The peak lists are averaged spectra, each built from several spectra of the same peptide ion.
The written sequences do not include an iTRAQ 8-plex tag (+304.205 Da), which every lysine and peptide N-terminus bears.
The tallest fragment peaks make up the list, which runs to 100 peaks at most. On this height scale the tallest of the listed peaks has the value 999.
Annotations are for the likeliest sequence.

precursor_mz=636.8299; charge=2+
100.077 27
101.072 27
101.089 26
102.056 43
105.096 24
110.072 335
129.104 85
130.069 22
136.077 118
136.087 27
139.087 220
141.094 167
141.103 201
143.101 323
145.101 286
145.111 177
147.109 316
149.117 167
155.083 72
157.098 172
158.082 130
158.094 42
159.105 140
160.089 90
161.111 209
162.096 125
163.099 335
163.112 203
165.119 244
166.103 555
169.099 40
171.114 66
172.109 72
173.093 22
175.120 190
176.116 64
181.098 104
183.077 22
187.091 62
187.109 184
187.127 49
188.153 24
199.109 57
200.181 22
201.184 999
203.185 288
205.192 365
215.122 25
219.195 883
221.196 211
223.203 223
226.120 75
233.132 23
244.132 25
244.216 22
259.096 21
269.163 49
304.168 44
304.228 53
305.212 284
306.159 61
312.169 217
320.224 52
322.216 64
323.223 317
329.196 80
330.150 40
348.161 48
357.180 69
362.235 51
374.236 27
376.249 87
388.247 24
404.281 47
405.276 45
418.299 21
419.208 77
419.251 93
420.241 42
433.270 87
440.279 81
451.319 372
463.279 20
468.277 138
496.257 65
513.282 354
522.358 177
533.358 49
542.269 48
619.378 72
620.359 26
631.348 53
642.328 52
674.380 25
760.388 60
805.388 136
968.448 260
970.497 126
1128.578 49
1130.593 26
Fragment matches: {"y1 +R": 175.120, "y3 +PG": 329.196, "y5 +PS": 513.282, "y6 +E": 642.328, "y7 +Y": 805.388, "b1 +Y": 468.277, "b2 +Y": 631.348, "b3 +E": 760.388, "y1-NH3": 158.094, "y3-NH3": 312.169, "y5-NH3": 496.257, "imm. E": 102.056, "imm. Y": 136.077, "whole tag": 305.212}
Top candidate: YYEPSPGR (90%)
Mods: only the fixed ones; Elemental formula: C51[13C]7H85N14[15N]O17; Theoretical neutral mass: 1271.6453 Da; Bonds covered: 5 of 7; Protein's organism: Escherichia coli

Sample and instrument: The sample originates from Escherichia coli. Fragment ions were generated by HCD.